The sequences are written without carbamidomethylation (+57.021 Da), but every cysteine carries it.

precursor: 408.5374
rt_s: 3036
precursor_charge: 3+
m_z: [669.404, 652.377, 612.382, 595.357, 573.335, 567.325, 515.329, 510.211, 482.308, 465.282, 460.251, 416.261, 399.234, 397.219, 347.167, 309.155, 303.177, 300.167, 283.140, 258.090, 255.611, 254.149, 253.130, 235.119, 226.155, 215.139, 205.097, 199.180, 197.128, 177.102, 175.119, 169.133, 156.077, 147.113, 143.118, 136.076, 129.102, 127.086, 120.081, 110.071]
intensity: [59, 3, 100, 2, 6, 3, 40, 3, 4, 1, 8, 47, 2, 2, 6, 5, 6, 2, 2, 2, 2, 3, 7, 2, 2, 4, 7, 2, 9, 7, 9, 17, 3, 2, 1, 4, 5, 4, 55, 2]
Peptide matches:
  KGNPIGFPCPH: high
Modified residues: only the fixed ones
Molecular formula: C55H82N16O14S
Share of listed intensity explained: 19%
Bond coverage: 6 of 10
Measured neutral mass: 1222.590 Da
Peptide ends: one end was not made by the enzyme
Annotation: {"110.071": "imm(H)", "120.081": "imm(F)", "156.077": "y1", "235.119": "y2-H2O", "253.130": "y2", "255.611": "y4++", "283.140": "b3-NH3", "300.167": "b3", "397.219": "b4", "510.211": "y4", "567.325": "b6"}

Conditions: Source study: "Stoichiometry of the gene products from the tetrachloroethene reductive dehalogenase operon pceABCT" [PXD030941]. Enzyme used for proteolysis: trypsin. Instrument for these spectra: Orbitrap Exploris 480.